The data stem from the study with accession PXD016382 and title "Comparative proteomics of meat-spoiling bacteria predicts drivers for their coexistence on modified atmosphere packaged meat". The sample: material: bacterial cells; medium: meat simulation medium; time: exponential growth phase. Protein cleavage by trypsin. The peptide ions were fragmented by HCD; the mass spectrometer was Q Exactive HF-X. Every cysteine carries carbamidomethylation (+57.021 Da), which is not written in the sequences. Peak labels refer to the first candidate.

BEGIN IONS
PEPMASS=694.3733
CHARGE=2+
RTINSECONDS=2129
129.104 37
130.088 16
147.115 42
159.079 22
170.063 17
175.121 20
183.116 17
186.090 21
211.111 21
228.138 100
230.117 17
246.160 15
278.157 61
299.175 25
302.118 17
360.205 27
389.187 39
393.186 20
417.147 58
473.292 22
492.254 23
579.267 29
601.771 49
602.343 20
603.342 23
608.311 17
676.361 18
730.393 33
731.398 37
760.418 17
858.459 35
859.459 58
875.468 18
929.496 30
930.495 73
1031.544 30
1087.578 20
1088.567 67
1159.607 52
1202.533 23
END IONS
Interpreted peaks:
| m/z | ion |
|---|---|
| 175.121 | y1 |
| 246.160 | y2 |
| 1087.578 | y11 |
Leading candidate: QATGGTPTLDSLAR - 60%; else EVADRLNADVGTK - 15%
More than one peptide fits the precursor and some of the fragments.